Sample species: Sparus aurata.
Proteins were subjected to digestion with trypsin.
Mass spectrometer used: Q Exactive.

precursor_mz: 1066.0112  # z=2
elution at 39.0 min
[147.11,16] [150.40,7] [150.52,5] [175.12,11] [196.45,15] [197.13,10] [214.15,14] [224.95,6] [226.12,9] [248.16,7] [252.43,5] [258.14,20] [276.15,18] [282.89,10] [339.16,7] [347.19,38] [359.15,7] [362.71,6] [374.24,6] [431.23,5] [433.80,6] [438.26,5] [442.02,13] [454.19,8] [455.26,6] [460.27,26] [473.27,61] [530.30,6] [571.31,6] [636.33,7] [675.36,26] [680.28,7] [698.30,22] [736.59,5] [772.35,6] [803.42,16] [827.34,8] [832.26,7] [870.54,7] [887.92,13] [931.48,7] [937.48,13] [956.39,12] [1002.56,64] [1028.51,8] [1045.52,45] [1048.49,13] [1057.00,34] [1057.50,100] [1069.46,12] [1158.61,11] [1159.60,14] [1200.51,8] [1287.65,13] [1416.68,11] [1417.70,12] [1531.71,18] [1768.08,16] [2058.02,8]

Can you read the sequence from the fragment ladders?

The precursor ion at m/z 1066.0112 carries charge 2+, so its neutral mass is 2130.008 Da.

Beginning at water plus a proton (19.018), read the y ions from the C-terminus:
y1 147.11: +128.09 = K
y2 276.15: +129.04 = E
y3 347.19: +71.04 = A
y4 460.27: +113.08 = L/I
y6 675.36: +215.09 = a gap (could be N + T, or Q + S, in either order)
y7 803.42: +128.06 = Q
y8 931.48: +128.06 = Q
y9 1045.52: +114.04 = N
y10 1158.61: +113.09 = L/I
y11 1287.65: +129.04 = E
y12 1416.68: +129.03 = E
y13 1531.71: +115.03 = D
Last y ion to MH+: 599.31 = unidentified residues

Partial sequence: [599.31 Da]DEELNQQ[215.09 Da]LAEK. Mass does not tell L from I, so L stands for either.

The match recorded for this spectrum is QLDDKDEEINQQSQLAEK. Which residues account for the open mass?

Gap 599.31 -> QLDDK (599.291)
Gap 215.09 -> SQ (215.091)
Whole peptide: calculated 2130.008 Da, measured 2130.008.

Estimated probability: 0.99
Ion assignments: 1057.50 is precursor-17^2+, 1045.52 is y9, 347.19 is y3, 1057.00 is precursor-18^2+, 460.27 is y4, 675.36 is y6, 698.30 is b6-17, 258.14 is y2-18, 276.15 is y2, 1531.71 is y13, 147.11 is y1, 803.42 is y7, 1159.60 is y10 isotope, 214.15 is a2, 887.92 is y15^2+, 1287.65 is y11, 1069.46 is b9-17, 956.39 is b8-17, 1417.70 is y12 isotope, 1416.68 is y12, 1158.61 is y10, 454.19 is b4-18, 827.34 is b7-17, 931.48 is y8, 339.16 is b3-18, 359.15 is int(DDK), 772.35 is b13^2+, 571.31 is y5-17